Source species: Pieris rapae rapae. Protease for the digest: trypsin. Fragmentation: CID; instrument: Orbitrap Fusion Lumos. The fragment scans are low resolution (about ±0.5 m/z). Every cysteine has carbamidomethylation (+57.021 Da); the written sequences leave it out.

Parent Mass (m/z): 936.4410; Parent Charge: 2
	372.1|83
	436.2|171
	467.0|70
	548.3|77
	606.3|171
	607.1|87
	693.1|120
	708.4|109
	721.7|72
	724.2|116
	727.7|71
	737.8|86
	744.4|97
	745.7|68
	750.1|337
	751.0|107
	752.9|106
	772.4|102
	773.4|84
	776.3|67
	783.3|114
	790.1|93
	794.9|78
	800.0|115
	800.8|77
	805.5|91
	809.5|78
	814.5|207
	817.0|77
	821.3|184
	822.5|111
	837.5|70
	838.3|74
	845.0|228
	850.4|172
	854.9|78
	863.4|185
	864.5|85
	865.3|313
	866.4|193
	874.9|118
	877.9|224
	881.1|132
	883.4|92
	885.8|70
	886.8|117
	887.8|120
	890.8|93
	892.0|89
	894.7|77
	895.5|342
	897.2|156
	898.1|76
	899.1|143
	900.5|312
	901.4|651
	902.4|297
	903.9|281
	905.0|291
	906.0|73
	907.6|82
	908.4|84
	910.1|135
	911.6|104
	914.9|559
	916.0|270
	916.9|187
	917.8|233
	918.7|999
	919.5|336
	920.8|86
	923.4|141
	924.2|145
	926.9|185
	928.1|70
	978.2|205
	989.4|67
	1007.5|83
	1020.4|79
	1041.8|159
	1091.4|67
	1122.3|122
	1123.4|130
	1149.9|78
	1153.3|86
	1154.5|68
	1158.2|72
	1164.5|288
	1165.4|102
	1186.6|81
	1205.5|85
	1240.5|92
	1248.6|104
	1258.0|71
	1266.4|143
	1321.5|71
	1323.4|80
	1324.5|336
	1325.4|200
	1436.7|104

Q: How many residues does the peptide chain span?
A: Residues: 16.

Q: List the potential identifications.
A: VLATYCWIDGSGINM[Oxidation]R 0.99

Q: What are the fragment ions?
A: y_3 at 436.2; b_5 at 548.3; y_5 at 606.3; y_5 iso1 at 607.1; y_6 at 693.1; b_6 at 708.4; y_12^2 at 744.4; y_7 at 750.1; y_7 iso1 at 751.0; y_13^2 at 794.9; y_8 at 865.3; y_15^2 at 886.8; y_9 at 978.2; b_8-H2O at 989.4; b_8 at 1007.5; b_9 at 1122.3; y_10 at 1164.5; y_10 iso1 at 1165.4; b_11-H2O at 1248.6; b_11 at 1266.4; b_12 at 1323.4; y_11 at 1324.5; y_11 iso1 at 1325.4; b_13 at 1436.7